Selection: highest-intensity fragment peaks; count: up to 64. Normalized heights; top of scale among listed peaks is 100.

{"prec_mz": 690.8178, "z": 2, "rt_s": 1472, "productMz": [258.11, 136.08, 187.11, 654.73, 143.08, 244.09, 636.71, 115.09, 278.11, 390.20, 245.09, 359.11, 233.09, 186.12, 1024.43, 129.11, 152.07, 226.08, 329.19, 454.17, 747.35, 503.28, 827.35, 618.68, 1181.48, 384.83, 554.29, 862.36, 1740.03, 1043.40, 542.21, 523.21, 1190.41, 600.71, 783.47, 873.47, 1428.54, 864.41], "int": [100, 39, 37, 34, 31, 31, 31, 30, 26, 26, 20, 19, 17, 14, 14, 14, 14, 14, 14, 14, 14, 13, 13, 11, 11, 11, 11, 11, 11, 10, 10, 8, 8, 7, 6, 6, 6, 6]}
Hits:
1. AADVYNEDINEK, 90%
Elemental formula: C58H89N15O24
Calculated monoisotopic mass: 1379.6205 Da
Precursor mass error: +0.4 ppm
Matched intensity: 30%
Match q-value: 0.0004
Protein: 3-oxoacyl-(Acyl-carrier-protein) synthase (Cgl0836, Q8NS46)
Organism: Corynebacterium glutamicum
Precursor neutral mass: 1379.621 Da
Order not shown by the fragments: V4-N6, E7-D8, N10-K12
What each peak is: b3 = 258.11 | b2 = 143.08 | a2 = 115.09 | y3 = 390.20 | y6 = 747.35 | y4 = 503.28

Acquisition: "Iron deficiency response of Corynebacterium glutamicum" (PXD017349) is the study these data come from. The sample under study is from Corynebacterium glutamicum ATCC 13032. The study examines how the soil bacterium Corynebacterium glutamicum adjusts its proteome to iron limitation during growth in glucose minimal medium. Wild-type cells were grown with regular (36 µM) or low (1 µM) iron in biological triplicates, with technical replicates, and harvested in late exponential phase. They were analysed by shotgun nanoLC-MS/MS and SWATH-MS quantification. Conditions of this sample: strain: ATCC 13032; genotype: wild type; material: cells; medium: glucose minimal medium; time: late exponential phase; treatment: regular iron; dose: 36 µM iron. Enzyme used for proteolysis: trypsin. Spectrometer: TripleTOF 6600.